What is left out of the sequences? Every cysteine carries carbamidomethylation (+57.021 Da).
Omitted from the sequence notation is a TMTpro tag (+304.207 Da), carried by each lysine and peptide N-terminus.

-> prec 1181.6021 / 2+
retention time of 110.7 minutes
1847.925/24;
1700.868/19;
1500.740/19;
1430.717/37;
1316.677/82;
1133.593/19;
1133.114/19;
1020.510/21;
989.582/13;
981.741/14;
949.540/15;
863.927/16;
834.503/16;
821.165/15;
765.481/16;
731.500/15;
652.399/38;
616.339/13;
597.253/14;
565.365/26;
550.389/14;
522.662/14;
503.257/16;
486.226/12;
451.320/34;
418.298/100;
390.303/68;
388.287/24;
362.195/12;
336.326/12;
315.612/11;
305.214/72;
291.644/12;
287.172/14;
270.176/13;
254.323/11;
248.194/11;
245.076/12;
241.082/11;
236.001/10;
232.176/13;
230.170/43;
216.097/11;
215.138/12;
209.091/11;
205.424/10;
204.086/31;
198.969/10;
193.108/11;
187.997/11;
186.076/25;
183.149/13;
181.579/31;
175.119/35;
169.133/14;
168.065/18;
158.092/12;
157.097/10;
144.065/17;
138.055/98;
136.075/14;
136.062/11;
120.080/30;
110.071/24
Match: LFSLS(+79.97)NPSLSTTNLSGPSR (prob. 99%)
Mods: phosphorylation on S5 | Elemental formula: C93[13C]7H166N25[15N]2O36P | Theoretical neutral mass: 2361.1902 Da | Matched intensity: 39% | Bond coverage: 9 of 18 | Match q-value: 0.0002 | Source protein: CREB-regulated transcription coactivator 3 (Crtc3, Q91X84) | Organism: Mus musculus
Labelled peaks:
1847.925/24 [?];
1700.868/19 [?];
1500.740/19 [?];
1430.717/37 [b10];
1316.677/82 [y13];
1133.593/19 [?];
1133.114/19 [?];
1020.510/21 [?];
989.582/13 [?];
981.741/14 [?];
949.540/15 [?];
863.927/16 [?];
834.503/16 [b5-H3PO4];
821.165/15 [?];
765.481/16 [b4];
731.500/15 [?];
652.399/38 [b3];
616.339/13 [y6];
597.253/14 [?];
565.365/26 [b2];
550.389/14 [?];
522.662/14 [?];
503.257/16 [y5];
486.226/12 [y5-NH3];
451.320/34 [?];
418.298/100 [b1];
390.303/68 [a1];
388.287/24 [?];
362.195/12 [?];
336.326/12 [?];
315.612/11 [?];
305.214/72 [whole tag];
291.644/12 [?];
287.172/14 [?];
270.176/13 [?];
254.323/11 [?];
248.194/11 [?];
245.076/12 [?];
241.082/11 [?];
236.001/10 [?];
232.176/13 [?];
230.170/43 [?];
216.097/11 [?];
215.138/12 [?];
209.091/11 [?];
205.424/10 [?];
204.086/31 [?];
198.969/10 [?];
193.108/11 [?];
187.997/11 [?];
186.076/25 [?];
183.149/13 [?];
181.579/31 [?];
175.119/35 [y1];
169.133/14 [?];
168.065/18 [?];
158.092/12 [y1-NH3];
157.097/10 [?];
144.065/17 [?];
138.055/98 [?];
136.075/14 [?];
136.062/11 [?];
120.080/30 [F immonium];
110.071/24 [?]

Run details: Taxon: Mus musculus. Sample details: material: chondrocytes; extract: phosphopeptide enriched (Fe-NTA); fraction: 11. The protease here was trypsin. Run on Orbitrap Fusion Lumos.